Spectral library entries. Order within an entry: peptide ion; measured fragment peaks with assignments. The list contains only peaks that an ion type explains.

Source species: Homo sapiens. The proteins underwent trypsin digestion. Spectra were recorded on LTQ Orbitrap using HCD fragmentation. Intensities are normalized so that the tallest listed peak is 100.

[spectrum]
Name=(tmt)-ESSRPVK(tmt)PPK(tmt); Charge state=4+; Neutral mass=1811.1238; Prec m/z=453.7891
MZ	relative abundance	annotation
112.087	10.8	R-17 immonium
230.170	100.0	tag ion
237.168	6.1	y(2)^2
285.694	9.5	y(3)^2
331.218	5.7	a(1)
345.193	25.0	b(4)^2
359.212	16.4	b(1)
376.276	38.5	y(1)
418.251	4.5	a(2)
446.245	14.6	b(2)
464.324	23.7	y(4)^2
473.329	39.5	y(2)
505.281	5.4	a(3)
533.279	14.9	b(3)
554.388	15.7	PVK(tmt) internal
562.384	35.4	y(6)^2
570.382	48.5	y(3)
613.369	14.6	b(7)-17^2
672.353	24.8	b(4)-17
885.500	4.6	b(6)
Confidence: 99%